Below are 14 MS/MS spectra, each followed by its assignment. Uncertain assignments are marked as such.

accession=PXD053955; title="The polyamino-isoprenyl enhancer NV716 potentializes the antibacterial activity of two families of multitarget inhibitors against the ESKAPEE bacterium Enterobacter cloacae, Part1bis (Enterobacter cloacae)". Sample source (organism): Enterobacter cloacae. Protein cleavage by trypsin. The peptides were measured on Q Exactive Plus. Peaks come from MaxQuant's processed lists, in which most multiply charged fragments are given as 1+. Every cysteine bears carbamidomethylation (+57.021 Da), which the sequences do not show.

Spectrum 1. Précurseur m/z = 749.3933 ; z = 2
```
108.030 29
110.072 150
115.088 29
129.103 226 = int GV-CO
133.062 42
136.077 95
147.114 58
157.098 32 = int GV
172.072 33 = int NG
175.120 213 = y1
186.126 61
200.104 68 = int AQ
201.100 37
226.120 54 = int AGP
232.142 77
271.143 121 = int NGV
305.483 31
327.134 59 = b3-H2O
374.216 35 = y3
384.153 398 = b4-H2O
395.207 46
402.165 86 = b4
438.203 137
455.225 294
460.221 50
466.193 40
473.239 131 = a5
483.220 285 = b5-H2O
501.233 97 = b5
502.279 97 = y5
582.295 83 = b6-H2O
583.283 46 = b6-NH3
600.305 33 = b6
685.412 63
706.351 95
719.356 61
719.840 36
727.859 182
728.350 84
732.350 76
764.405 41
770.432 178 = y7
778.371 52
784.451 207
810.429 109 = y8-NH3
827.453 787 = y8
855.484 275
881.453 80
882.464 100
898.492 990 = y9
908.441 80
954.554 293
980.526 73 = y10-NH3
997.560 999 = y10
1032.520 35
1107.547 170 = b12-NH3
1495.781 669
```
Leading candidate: ETNGVVAGPK(carb)GAAQR (good)
PTMs: carbamylation on K10
Theoretical neutral mass: 1496.7696 Da
Precursor mass error: +1.7 ppm
Backbone bonds with an ion: 8 of 14
Neutral mass: 1496.772 Da
Residues whose order the peaks leave open: E1-G4, P9-K10, G11-A12, A13-Q14

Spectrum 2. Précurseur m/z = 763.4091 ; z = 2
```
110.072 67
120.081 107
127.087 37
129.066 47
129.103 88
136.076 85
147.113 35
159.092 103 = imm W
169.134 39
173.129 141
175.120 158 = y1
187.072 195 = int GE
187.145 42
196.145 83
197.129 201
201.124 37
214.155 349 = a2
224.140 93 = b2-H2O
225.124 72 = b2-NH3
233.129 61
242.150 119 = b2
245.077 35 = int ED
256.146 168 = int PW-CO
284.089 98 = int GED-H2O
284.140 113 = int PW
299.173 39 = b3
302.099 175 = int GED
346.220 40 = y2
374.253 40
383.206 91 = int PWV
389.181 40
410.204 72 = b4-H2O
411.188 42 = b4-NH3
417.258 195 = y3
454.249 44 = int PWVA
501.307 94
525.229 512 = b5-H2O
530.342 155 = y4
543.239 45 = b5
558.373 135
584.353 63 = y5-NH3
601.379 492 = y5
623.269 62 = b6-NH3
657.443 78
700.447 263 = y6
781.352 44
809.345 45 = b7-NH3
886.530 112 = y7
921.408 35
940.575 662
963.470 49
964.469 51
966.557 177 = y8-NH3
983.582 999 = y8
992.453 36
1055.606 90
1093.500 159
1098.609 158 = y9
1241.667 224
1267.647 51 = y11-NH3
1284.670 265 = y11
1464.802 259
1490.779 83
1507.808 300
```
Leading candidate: QLGEDPWVAIAK(carb)R (good)
PTMs: carbamylation on K12
Theoretical neutral mass: 1524.8049 Da
Precursor mass error: -0.8 ppm
Backbone bonds with an ion: 11 of 12
Protein match: 30S ribosomal protein S1 (rpsA, A0A144M1H7)
Location: 261-273
Neutral mass: 1524.804 Da
Residues whose order the peaks leave open: Q1-L2

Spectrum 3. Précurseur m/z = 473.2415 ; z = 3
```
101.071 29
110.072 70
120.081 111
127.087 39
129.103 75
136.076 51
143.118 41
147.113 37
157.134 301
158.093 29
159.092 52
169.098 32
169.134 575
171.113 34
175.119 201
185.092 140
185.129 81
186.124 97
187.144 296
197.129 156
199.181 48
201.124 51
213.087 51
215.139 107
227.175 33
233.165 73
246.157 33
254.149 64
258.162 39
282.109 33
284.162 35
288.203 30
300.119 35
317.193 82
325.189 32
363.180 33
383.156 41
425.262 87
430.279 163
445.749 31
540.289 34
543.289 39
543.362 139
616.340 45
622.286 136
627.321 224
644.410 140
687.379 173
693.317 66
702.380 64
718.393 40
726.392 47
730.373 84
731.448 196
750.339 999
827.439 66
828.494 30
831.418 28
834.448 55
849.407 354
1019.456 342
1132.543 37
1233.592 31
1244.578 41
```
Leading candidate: not identified
Neutral mass: 1416.703 Da

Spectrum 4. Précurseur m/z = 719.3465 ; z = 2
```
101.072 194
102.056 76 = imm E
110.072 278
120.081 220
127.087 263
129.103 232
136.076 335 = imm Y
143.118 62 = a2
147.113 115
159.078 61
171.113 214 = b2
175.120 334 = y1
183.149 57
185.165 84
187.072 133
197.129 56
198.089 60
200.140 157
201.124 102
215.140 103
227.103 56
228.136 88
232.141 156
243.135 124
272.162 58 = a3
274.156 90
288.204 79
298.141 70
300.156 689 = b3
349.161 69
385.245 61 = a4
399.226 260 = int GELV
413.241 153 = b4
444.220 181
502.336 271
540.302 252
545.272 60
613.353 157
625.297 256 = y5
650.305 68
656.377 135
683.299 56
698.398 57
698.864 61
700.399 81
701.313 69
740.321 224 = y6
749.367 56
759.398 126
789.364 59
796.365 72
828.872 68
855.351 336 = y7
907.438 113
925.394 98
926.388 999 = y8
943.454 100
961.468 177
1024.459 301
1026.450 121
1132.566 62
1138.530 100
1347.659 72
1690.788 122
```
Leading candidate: IGELVAN(deam)DAESYR (firm)
PTMs: deamidation on N7
Theoretical neutral mass: 1436.6783 Da
Precursor mass error: +0.1 ppm
Backbone bonds with an ion: 8 of 12
Neutral mass: 1436.678 Da
Residues whose order the peaks leave open: I1-G2, A9-Y12

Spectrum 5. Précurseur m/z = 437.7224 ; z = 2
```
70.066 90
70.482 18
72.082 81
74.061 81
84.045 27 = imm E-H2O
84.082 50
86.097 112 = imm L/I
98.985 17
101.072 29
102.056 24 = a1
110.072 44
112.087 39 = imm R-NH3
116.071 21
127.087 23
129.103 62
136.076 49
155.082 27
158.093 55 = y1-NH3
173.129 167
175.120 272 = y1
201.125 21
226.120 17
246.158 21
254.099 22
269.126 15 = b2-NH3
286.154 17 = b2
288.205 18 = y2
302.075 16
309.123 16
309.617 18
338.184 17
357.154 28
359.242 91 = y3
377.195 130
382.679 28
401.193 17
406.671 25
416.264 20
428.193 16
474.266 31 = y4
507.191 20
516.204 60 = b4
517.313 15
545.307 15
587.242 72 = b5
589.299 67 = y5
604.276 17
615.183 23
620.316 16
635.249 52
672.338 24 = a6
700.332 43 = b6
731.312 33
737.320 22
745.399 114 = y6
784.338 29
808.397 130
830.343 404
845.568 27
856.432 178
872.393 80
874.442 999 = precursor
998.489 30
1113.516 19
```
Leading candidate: ERDDALR (good) or ERDDAIR (speculative)
The I/L forms fit the peaks equally well.
PTMs: none
Theoretical neutral mass: 873.4304 Da
Precursor mass error: -0.2 ppm
Backbone bonds with an ion: 6 of 6
Neutral mass: 873.430 Da
Residues whose order the peaks leave open: none

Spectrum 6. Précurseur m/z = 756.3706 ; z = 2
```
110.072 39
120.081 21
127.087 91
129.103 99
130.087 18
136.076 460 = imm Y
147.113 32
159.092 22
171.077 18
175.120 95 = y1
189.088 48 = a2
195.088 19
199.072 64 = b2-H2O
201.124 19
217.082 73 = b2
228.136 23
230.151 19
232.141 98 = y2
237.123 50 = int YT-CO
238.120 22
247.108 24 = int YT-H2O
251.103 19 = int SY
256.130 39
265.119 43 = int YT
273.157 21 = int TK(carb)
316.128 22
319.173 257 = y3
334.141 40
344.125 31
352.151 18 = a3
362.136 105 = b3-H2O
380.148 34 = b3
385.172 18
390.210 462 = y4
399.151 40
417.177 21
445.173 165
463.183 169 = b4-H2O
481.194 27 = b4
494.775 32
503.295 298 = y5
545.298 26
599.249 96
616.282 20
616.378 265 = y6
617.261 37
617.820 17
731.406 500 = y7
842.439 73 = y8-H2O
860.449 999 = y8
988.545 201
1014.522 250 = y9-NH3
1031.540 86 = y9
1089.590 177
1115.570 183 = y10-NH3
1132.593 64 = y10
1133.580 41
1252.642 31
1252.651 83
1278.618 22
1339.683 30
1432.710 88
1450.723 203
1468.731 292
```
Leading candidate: ESYTK(carb)EDLLASGR (good)
PTMs: carbamylation on K5
Theoretical neutral mass: 1510.7264 Da
Precursor mass error: +0.2 ppm
Backbone bonds with an ion: 11 of 12
Protein match: 3-hydroxydecanoyl-[acyl-carrier-protein] dehydratase (fabA, A0A7H8ULY8)
Location: 6-18
Neutral mass: 1510.727 Da
Residues whose order the peaks leave open: E1-S2

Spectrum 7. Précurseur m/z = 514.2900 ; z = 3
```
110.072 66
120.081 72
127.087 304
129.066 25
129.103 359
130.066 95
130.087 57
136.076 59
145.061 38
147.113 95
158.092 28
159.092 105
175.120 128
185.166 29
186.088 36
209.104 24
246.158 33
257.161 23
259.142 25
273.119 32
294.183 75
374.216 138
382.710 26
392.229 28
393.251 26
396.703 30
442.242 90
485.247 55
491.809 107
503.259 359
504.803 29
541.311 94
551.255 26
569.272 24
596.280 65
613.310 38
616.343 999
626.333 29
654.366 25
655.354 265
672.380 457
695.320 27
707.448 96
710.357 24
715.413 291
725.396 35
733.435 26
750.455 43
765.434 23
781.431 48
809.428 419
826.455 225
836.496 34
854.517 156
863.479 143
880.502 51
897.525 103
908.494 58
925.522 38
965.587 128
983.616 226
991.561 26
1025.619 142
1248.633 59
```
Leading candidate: unassigned
Neutral mass: 1539.848 Da

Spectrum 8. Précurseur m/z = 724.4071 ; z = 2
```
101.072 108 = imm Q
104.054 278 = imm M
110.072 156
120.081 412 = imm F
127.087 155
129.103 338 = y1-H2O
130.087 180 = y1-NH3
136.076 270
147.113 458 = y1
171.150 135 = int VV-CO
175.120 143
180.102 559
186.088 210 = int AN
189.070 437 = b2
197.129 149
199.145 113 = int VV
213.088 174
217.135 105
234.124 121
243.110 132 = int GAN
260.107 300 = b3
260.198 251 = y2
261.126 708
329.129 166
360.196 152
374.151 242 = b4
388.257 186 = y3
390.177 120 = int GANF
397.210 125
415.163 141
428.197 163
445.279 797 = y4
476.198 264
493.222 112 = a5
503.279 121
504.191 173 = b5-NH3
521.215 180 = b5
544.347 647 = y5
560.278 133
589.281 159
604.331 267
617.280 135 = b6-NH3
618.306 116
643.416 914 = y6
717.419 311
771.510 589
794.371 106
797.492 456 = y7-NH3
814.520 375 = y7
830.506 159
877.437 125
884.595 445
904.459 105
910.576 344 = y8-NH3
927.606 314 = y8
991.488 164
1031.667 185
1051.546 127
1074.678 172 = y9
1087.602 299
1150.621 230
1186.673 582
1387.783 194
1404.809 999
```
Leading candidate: MGANFLK(carb)VVGQIK (good)
PTMs: carbamylation on K7
Theoretical neutral mass: 1446.8017 Da
Precursor mass error: -1.4 ppm
Backbone bonds with an ion: 11 of 12
Neutral mass: 1446.800 Da
Residues whose order the peaks leave open: M1-G2

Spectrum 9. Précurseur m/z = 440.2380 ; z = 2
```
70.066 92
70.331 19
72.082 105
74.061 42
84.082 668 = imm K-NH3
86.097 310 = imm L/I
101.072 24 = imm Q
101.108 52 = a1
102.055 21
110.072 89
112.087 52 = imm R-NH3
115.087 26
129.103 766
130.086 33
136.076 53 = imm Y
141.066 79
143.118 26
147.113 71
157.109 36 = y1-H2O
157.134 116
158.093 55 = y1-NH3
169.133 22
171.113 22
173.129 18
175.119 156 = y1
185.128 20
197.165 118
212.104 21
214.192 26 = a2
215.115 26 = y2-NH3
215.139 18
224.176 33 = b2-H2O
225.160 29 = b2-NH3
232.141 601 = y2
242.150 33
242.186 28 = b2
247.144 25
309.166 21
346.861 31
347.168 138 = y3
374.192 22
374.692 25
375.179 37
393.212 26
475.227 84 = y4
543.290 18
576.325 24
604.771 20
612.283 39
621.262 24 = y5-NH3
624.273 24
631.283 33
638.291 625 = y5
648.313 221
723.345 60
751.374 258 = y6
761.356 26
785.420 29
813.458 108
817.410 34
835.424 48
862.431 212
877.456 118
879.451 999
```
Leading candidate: KIYQN(deam)GR (firm)
PTMs: deamidation on N5
Theoretical neutral mass: 878.4610 Da
Precursor mass error: +0.5 ppm
Backbone bonds with an ion: 6 of 6
Neutral mass: 878.461 Da
Residues whose order the peaks leave open: none

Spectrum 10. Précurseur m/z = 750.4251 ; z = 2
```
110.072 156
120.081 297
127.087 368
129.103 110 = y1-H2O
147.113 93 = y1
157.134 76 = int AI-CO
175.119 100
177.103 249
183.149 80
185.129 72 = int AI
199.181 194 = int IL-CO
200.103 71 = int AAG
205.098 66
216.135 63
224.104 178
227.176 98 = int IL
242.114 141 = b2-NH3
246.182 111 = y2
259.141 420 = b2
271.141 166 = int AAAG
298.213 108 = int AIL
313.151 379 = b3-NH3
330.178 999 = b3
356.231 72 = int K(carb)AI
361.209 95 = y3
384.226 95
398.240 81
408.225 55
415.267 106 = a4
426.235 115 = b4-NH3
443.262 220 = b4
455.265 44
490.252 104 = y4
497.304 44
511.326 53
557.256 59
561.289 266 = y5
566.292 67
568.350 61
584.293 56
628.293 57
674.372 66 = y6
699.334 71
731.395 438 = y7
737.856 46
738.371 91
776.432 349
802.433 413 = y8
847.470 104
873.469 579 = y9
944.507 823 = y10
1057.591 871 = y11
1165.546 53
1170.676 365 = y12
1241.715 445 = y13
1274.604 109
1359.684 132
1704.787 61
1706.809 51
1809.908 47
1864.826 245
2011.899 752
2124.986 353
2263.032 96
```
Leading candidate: SK(carb)AILAAAGIAEDVK (good)
PTMs: carbamylation on K2
Theoretical neutral mass: 1498.8355 Da
Precursor mass error: +0.1 ppm
Backbone bonds with an ion: 13 of 14
Protein match: Small ribosomal subunit protein uS13 (rpsM, A0AB37VGU2)
Location: 30-44
Neutral mass: 1498.836 Da
Residues whose order the peaks leave open: S1-K2

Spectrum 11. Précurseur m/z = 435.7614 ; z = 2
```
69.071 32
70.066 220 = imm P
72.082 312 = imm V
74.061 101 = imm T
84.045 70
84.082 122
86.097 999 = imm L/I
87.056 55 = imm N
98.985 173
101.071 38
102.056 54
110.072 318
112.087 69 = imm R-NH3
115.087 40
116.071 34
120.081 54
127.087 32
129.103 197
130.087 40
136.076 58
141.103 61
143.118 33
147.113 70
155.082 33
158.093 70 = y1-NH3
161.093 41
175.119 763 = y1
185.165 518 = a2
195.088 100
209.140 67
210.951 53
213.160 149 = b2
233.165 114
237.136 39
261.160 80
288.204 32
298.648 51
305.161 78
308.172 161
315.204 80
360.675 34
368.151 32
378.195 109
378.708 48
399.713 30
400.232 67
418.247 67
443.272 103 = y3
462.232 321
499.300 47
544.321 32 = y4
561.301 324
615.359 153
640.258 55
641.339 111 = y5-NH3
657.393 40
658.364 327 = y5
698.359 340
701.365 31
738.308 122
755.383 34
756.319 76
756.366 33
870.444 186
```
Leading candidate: IVNTPK(carb)R (good)
PTMs: carbamylation on K6
Theoretical neutral mass: 869.5083 Da
Precursor mass error: -0.1 ppm
Backbone bonds with an ion: 4 of 6
Neutral mass: 869.508 Da
Residues whose order the peaks leave open: I1-V2, P5-K6

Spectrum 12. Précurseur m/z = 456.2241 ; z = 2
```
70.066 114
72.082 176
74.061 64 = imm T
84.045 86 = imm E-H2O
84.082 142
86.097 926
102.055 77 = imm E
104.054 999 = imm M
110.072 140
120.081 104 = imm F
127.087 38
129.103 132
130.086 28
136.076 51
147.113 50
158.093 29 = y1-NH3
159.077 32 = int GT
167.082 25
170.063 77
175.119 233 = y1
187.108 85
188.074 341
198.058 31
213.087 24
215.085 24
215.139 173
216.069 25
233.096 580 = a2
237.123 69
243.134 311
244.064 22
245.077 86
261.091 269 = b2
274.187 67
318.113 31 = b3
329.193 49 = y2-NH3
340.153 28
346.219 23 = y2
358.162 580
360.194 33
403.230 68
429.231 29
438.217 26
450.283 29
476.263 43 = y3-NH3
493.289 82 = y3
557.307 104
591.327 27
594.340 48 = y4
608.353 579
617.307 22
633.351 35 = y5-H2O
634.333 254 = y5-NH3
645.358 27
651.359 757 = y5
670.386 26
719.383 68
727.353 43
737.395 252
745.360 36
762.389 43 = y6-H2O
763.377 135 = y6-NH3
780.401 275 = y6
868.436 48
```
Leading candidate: MEGTFK(carb)R (good)
PTMs: carbamylation on K6
Theoretical neutral mass: 910.4331 Da
Precursor mass error: +0.6 ppm
Backbone bonds with an ion: 6 of 6
Protein match: Small ribosomal subunit protein uS4 (rpsD, A0A0M3F0X6)
Location: 178-184
Neutral mass: 910.434 Da
Residues whose order the peaks leave open: none

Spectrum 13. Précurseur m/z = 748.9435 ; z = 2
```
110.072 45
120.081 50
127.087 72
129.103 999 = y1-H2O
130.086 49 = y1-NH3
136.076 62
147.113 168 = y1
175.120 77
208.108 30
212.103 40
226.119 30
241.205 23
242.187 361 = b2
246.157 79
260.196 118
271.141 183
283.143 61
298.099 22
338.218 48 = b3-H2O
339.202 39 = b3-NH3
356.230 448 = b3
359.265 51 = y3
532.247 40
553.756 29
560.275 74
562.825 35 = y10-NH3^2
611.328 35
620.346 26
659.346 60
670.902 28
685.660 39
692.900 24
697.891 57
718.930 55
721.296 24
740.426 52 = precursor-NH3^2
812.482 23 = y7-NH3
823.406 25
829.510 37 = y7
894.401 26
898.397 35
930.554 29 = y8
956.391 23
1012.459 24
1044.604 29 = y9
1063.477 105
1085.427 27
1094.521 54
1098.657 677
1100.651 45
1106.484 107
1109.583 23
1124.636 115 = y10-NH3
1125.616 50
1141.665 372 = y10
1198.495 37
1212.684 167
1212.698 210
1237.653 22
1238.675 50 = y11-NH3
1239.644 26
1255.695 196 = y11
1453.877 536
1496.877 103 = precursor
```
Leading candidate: IKNPNTGK(carb)EIIVK (good)
PTMs: carbamylation on K8
Theoretical neutral mass: 1495.8722 Da
Precursor mass error: +0.1 ppm
Backbone bonds with an ion: 7 of 12
Protein match: Isocitrate dehydrogenase [NADP] (WP5S18C02_19170, A0A6S5JJM7)
Location: 266-278
Neutral mass: 1495.872 Da
Residues whose order the peaks leave open: I1-K2, G7-I10, I11-V12

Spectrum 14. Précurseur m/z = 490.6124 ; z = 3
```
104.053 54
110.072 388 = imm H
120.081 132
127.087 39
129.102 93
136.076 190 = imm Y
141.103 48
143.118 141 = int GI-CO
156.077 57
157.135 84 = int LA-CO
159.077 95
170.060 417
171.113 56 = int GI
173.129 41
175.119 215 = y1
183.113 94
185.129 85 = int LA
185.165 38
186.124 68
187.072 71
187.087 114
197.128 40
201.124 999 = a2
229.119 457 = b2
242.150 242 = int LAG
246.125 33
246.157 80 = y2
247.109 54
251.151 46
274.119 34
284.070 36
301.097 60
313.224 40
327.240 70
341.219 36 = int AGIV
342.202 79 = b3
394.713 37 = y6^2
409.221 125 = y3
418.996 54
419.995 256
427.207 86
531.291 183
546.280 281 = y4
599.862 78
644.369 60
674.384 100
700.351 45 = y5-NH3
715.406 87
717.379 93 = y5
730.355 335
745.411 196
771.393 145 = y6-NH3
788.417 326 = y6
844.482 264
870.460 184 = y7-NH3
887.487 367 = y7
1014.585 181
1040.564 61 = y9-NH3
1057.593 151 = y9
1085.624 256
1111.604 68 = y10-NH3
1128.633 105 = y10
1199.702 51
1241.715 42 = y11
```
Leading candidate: DLLAGIVAK(carb)HYAR (good)
PTMs: carbamylation on K9
Theoretical neutral mass: 1468.8150 Da
Precursor mass error: +0.2 ppm
Backbone bonds with an ion: 10 of 12
Neutral mass: 1468.815 Da
Residues whose order the peaks leave open: D1-L2, G5-I6